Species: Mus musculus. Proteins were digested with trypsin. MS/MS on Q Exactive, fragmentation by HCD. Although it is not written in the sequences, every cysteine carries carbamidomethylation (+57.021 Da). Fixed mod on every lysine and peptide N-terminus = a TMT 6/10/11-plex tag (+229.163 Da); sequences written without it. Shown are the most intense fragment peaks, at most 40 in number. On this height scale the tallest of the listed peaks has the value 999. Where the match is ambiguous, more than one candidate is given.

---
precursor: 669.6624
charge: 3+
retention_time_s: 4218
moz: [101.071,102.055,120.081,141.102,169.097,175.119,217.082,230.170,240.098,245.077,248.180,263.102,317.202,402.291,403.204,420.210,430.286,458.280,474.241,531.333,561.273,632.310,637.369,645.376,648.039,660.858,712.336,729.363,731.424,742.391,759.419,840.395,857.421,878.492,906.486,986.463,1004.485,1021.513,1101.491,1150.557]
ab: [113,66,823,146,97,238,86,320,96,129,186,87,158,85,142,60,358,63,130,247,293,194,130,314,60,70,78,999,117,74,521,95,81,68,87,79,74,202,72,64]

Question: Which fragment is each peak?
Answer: [(175.119, "y1 +R"), (403.204, "y4 +GGN"), (474.241, "y5 +A"), (561.273, "y6 +S"), (632.310, "y7 +A"), (729.363, "y8 +P"), (857.421, "y9 +Q"), (986.463, "y10 +E"), (1101.491, "y11 +D"), (317.202, "b1 +S"), (430.286, "b2 +I"), (531.333, "b3 +T"), (645.376, "b4 +N"), (759.419, "b5 +N"), (906.486, "b6 +F"), (1021.513, "b7 +D"), (1150.557, "b8 +E"), (712.336, "y8-NH3"), (840.395, "y9-NH3"), (420.210, "y9-H2O^2"), (742.391, "b5-NH3"), (1004.485, "b7-NH3"), (402.291, "a2"), (731.424, "a5"), (878.492, "a6"), (141.102, "int. PA-CO"), (169.097, "int. PA"), (217.082, "int. DE-CO"), (245.077, "int. DE"), (263.102, "int. FD"), (101.071, "immonium Q"), (102.055, "immonium E"), (120.081, "immonium F"), (230.170, "whole tag")]

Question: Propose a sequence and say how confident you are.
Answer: SITNNFDEQPASAGGNR, probability 99%